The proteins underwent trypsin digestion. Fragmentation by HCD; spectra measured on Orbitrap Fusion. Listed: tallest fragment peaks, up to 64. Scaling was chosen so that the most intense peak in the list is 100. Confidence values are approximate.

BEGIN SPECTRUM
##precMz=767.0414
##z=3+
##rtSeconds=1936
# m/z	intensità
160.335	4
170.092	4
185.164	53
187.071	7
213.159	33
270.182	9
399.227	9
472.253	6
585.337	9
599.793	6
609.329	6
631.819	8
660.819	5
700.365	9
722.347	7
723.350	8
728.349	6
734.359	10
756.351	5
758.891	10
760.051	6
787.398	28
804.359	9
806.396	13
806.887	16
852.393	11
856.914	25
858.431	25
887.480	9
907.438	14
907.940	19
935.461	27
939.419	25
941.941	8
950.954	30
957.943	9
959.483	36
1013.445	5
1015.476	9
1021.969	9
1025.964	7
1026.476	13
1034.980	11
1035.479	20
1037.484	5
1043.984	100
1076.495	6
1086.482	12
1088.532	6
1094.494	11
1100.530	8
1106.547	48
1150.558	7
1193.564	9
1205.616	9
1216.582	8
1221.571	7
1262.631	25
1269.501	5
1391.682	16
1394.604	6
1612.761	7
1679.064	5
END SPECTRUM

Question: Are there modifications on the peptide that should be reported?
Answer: Yes, this peptide carries deamidation on Q4 and deamidation on Q10.

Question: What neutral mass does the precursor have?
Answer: By the relation M = (m/z − 1.00728) × 3, M is 2298.102 Da.

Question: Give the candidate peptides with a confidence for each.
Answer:
1. VLGQ[+0.9840]STTGYQ[+0.9840]GVFTASDLSTHK, probability 99%

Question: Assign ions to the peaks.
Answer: 472.25 y4, 585.34 y5, 700.37 y6, 787.40 y7, 858.43 y8, 959.48 y9, 1106.55 y10, 1205.62 y11, 1262.63 y12, 631.82 y12^2, 1391.68 y13, 806.40 y15^2, 856.91 y16^2, 907.44 y17^2, 950.95 y18^2, 1015.48 y19^2, 1043.98 y20^2, 1100.53 y21^2, 213.16 b2, 270.18 b3, 399.23 b4, 1037.48 b10, 1094.49 b11, 1193.56 b12, 1088.53 y10-H2O, 941.94 y18-H2O^2, 1034.98 y20-H2O^2, 1035.48 y20-NH3^2, 728.35 b8-NH3, 1076.50 b11-H2O, 185.16 a2, 187.07 GQ[+0.9840] internal, 907.94 y17^2 M+1

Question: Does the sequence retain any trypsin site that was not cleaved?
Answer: Zero.

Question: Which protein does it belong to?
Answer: Lipoprotein (FEAC_11280, A0A0D8FV87), residues 139 to 160.